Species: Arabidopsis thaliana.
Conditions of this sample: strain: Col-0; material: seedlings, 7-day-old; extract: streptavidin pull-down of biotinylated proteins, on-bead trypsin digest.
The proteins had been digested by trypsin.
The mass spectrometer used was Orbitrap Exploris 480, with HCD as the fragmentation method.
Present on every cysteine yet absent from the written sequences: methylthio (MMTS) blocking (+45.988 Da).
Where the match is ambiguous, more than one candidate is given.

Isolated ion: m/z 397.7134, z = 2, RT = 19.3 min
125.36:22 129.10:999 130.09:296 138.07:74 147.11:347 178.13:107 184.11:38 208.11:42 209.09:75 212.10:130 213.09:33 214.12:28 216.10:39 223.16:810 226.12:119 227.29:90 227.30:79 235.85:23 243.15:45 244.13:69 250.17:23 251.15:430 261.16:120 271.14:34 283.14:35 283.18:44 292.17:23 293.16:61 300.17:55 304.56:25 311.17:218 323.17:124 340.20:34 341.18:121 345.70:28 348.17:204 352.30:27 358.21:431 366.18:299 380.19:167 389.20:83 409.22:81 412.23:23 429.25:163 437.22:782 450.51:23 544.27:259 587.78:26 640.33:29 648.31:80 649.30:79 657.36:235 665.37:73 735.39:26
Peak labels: {"147.11": "y1+ +K", "261.16": "y2+ +N", "358.21": "y3+ +P", "429.25": "y4+ +A", "544.27": "y5+ +D", "657.36": "y6+ +I", "251.15": "b2+ +HI", "366.18": "b3+ +D", "437.22": "b4+ +A", "648.31": "b6+ +PN", "129.10": "y1-H2O+", "130.09": "y1-NH3+", "243.15": "y2-H2O+", "244.13": "y2-NH3+", "340.20": "y3-H2O+", "341.18": "y3-NH3+", "640.33": "y6-NH3+", "348.17": "b3-H2O+", "223.16": "a2+", "409.22": "a4+", "389.20": "p-NH3++", "184.11": "int PN-CO", "212.10": "int PN", "283.14": "int APN"}
Possible peptides:
1) HIDAPNK, 99%
PTMs: none | Chemical formula: C34H55N11O11 | Calculated monoisotopic mass: 793.4083 Da | Explained intensity: 77% | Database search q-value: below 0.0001 | Order taken from the database: none